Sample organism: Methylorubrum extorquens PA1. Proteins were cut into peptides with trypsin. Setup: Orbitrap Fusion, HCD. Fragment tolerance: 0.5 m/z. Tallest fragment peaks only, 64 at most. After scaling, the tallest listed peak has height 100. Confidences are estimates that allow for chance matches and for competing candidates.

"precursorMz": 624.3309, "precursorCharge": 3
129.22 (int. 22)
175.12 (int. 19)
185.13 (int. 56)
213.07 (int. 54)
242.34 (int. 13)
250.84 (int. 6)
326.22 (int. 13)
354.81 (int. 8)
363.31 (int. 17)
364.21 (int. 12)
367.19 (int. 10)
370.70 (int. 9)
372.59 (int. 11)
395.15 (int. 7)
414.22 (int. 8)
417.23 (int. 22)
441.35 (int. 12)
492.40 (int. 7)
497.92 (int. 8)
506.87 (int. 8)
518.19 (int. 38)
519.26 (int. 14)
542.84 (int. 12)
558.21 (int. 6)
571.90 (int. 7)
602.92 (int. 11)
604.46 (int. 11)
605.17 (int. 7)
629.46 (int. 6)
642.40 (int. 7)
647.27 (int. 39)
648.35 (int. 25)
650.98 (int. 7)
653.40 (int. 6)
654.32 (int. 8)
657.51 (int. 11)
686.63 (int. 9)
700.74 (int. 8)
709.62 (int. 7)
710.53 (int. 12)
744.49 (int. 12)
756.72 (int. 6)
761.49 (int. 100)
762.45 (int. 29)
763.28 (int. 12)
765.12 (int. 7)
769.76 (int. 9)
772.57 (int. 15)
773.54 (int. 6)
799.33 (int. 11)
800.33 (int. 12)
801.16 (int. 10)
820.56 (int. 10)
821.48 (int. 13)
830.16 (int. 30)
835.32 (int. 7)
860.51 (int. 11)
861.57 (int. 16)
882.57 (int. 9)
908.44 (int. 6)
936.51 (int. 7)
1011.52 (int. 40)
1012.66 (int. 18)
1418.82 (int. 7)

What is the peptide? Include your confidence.
  LVLKPSDEEVNETLER [0.99]

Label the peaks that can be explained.
| m/z | ion |
|---|---|
| 175.12 | y1 |
| 185.13 | a2 |
| 213.07 | b2 |
| 326.22 | b3 |
| 417.23 | y3 |
| 518.19 | y4 |
| 519.26 | y4 M+1 |
| 647.27 | y5 |
| 709.62 | y12++ |
| 761.49 | y6 |
| 762.45 | y6 M+1 |
| 830.16 | y14++ |
| 860.51 | y7 |
| 882.57 | b8 |
| 1011.52 | b9 |
| 1012.66 | b9 M+1 |